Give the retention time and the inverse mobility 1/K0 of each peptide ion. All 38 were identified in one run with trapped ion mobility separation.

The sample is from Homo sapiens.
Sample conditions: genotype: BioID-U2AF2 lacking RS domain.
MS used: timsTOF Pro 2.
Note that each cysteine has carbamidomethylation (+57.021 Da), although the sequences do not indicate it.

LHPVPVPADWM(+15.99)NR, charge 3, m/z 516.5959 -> 1/K0 0.783, RT 58.1 min
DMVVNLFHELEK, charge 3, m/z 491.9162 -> 1/K0 0.825, RT 85.9 min
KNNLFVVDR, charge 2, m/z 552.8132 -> 1/K0 0.907, RT 44.6 min
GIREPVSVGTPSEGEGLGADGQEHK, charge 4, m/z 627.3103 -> 1/K0 0.970, RT 50.5 min
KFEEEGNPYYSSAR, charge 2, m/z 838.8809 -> 1/K0 1.074, RT 39.1 min
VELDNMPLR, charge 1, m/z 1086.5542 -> 1/K0 1.404, RT 59.8 min
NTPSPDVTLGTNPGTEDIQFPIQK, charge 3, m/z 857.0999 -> 1/K0 1.063, RT 80.2 min
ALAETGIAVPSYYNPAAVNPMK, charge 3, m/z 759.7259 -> 1/K0 1.005, RT 81.8 min
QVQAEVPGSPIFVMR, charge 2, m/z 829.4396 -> 1/K0 1.079, RT 78.2 min
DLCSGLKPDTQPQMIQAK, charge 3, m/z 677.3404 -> 1/K0 0.885, RT 59.1 min
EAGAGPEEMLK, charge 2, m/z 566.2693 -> 1/K0 0.892, RT 47.5 min
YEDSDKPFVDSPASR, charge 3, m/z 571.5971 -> 1/K0 0.841, RT 42.6 min
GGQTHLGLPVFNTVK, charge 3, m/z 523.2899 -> 1/K0 0.821, RT 65.8 min
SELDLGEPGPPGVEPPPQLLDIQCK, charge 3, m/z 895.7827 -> 1/K0 0.981, RT 89.6 min
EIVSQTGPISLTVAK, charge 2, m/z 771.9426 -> 1/K0 1.045, RT 67.8 min
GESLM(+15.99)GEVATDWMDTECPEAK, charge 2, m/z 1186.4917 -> 1/K0 1.272, RT 73.8 min
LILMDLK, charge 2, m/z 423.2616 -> 1/K0 0.813, RT 69.7 min
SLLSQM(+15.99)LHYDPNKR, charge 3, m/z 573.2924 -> 1/K0 0.876, RT 49.6 min
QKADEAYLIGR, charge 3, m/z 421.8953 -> 1/K0 0.786, RT 41.2 min
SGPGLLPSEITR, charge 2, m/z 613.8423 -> 1/K0 0.952, RT 62.2 min
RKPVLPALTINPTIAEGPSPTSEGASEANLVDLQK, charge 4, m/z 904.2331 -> 1/K0 0.943, RT 80.9 min
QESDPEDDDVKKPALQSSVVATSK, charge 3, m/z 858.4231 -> 1/K0 1.002, RT 45.7 min
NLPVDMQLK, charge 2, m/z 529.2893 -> 1/K0 0.894, RT 61.4 min
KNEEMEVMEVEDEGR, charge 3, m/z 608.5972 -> 1/K0 0.861, RT 53.0 min
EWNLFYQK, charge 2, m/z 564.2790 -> 1/K0 0.901, RT 70.0 min
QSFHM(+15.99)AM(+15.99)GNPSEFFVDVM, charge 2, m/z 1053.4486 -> 1/K0 1.204, RT 86.4 min
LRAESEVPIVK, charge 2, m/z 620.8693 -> 1/K0 0.972, RT 44.8 min
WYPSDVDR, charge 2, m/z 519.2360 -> 1/K0 0.877, RT 47.9 min
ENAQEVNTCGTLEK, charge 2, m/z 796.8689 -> 1/K0 1.039, RT 36.8 min
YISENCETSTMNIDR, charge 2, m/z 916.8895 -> 1/K0 1.112, RT 51.3 min
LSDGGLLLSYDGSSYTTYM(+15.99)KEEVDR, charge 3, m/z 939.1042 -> 1/K0 1.043, RT 73.8 min
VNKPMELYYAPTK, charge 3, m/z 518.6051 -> 1/K0 0.880, RT 51.7 min
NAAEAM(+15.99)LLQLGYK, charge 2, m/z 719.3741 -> 1/K0 1.018, RT 68.3 min
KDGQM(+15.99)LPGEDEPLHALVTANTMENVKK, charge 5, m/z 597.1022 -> 1/K0 0.919, RT 64.3 min
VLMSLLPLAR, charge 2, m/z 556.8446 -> 1/K0 0.902, RT 85.5 min
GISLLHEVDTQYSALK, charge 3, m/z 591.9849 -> 1/K0 0.885, RT 71.6 min
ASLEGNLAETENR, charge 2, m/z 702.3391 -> 1/K0 0.992, RT 45.2 min
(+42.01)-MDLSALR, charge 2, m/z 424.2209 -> 1/K0 0.804, RT 76.2 min